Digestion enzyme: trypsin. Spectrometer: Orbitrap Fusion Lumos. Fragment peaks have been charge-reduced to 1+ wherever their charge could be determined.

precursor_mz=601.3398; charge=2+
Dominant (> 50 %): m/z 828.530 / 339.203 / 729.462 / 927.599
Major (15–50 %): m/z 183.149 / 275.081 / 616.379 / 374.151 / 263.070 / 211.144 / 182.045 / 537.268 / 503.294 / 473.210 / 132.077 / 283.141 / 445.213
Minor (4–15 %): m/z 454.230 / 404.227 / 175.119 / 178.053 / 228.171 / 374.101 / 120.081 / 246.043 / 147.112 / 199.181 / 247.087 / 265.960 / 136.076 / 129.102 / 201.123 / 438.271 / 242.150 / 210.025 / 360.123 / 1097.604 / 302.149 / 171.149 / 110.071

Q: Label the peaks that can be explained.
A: {"y1": 175.119, "int VT": 201.123, "a2": 247.087, "b2": 275.081, "b3": 374.151, "y3": 404.227, "y4": 503.294, "y5": 616.379, "y6": 729.462, "y7": 828.530, "y8": 927.599}

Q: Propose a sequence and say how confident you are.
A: NC(cam)VVLLVTQR - 0.99

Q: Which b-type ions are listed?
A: b2 and b3.

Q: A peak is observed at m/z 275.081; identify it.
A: The ion b2 accounts for m/z 275.081: the first 2 residues (NC), charge 1+.